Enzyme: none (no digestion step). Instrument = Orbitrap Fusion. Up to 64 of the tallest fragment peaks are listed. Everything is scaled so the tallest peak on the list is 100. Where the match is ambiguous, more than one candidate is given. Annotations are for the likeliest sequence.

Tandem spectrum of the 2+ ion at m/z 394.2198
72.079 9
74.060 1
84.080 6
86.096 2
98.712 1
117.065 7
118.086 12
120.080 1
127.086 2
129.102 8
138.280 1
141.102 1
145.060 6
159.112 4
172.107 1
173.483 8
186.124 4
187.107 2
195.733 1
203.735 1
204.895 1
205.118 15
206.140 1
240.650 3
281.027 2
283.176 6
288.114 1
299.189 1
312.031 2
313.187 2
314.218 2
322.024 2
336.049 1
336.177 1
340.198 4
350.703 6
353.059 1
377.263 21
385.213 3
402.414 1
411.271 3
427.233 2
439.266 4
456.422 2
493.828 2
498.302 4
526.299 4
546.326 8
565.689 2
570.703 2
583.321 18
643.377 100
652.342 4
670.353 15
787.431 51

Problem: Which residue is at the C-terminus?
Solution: Valine, written V.

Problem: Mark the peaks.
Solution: 118.086 -> y1 +V; 205.118 -> y2 +S; 546.326 -> y6; 643.377 -> y7 +P; 350.703 -> y8++ +G; 145.060 -> b2 +SG; 427.233 -> b5 +PGK; 583.321 -> b7 +GV; 670.353 -> b8 +S; 187.107 -> y2-H2O; 313.187 -> y7-H2O++; 652.342 -> b8-H2O; 117.065 -> a2; 385.213 -> prec-H2O++; 787.431 -> prec; 186.124 -> int. GK; 283.176 -> int. PGK; 340.198 -> int. GPGK; 439.266 -> int. PGKGV; 526.299 -> int. PGKGVS; 72.079 -> immonium V; 84.080 -> immonium K-NH3

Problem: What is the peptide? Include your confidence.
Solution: SGPGKGVSV
Probability: 99%

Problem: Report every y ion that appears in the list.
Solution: y1, y2, y6, y7 and y8.